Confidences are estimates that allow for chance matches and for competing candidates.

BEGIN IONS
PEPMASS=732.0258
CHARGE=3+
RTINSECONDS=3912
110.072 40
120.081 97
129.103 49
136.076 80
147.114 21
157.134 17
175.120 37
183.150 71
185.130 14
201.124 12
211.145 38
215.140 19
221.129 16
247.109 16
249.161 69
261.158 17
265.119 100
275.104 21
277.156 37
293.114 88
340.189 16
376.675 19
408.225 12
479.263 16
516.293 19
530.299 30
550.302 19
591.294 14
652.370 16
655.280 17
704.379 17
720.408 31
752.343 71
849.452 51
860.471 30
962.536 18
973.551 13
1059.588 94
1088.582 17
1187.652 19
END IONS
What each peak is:
Imm-H: 110.072
Imm-F: 120.081
Imm-Y: 136.076
a2: 157.134
y1: 175.120
b2: 185.130
y6^2: 376.675
y6: 752.343
Leading candidate: LAFEMEHISIASLPGMYER (confidence 0.60)
Observed mass: 2193.056 Da
Looks chimeric with: EYLPIEGLAAFNK, 2+, precursor 732.89. Ions: y1 147.114, y2 261.158, b2 293.114, y3 408.225, y4 479.263, y5 550.302, y7 720.408, y8 849.452, y9 962.536, y10 1059.588

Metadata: Enzyme: trypsin. Fragmentation method: HCD.